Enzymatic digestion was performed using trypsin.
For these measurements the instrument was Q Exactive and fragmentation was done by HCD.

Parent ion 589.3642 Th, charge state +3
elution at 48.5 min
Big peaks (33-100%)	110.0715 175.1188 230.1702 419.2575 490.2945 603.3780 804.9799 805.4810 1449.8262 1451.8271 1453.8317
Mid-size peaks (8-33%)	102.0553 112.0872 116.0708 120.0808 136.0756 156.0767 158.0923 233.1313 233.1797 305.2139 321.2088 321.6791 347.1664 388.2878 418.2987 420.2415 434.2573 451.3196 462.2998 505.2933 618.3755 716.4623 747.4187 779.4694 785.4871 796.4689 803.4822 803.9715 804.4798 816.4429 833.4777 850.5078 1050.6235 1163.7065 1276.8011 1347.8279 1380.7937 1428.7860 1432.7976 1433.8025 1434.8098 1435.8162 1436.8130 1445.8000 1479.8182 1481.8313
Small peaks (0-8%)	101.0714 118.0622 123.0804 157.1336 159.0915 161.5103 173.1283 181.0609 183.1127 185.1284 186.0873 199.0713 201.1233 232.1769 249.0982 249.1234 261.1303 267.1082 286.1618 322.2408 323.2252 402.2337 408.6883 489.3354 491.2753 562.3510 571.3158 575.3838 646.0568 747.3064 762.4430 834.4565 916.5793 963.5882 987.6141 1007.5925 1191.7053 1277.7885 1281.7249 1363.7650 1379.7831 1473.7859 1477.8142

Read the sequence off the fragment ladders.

At charge 3+, a precursor m/z of 589.3642 gives a neutral mass of 1765.071 Da.

y ions read from the C-terminal end; the starting point is water plus a proton (19.018):
y1 175.1188: +156.1010 = R
y3 347.1664: +172.0476 = tentatively D + G, order unknown
y4 779.4694: +432.3030 = K(+304.21)
y5 850.5078: +71.0384 = A
y6 963.5882: +113.0804 = L/I
y7 1050.6235: +87.0353 = S
y8 1163.7065: +113.0830 = L/I
y9 1276.8011: +113.0946 = L/I
y10 1347.8279: +71.0268 = A
Taking the last y ion from MH+ leaves 418.25 = N with the terminal +304.21

b ladder, read from the N-terminal end, beginning with a proton (1.007):
b1 419.2575: +418.2502 = N with the terminal +304.21
b2 490.2945: +71.0370 = A
b3 603.3780: +113.0835 = L/I
b4 716.4623: +113.0843 = L/I
b6 916.5793: +200.1170 = tentatively L/I + S, or T + V, order unknown
b7 987.6141: +71.0348 = A

Combined: (tmtpro)-NALLSLAK(tmtpro)(172.0476 Da)R. These steps give only the mass of each gap. Any L could be I.

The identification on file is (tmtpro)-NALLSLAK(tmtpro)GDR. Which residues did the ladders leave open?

172.0476 Da is GD, whose residues add up to 172.048.
The whole peptide comes to 1765.071 Da, against 1765.071 measured.

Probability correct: 0.99
Peak labels:
175.1188  y1
490.2945  b2
603.3780  b3
419.2575  b1
305.2139  cleaved tag
1050.6235  y7
1163.7065  y8
850.5078  y5
716.4623  b4
1347.8279  y10
1276.8011  y9
158.0923  y1-NH3
785.4871  b5-H2O
462.2998  a2
347.1664  y3
112.0872  imm(R-NH3)
833.4777  y5-NH3
779.4694  y4
963.5882  y6
575.3838  a3
762.4430  y4-NH3
987.6141  b7
916.5793  b6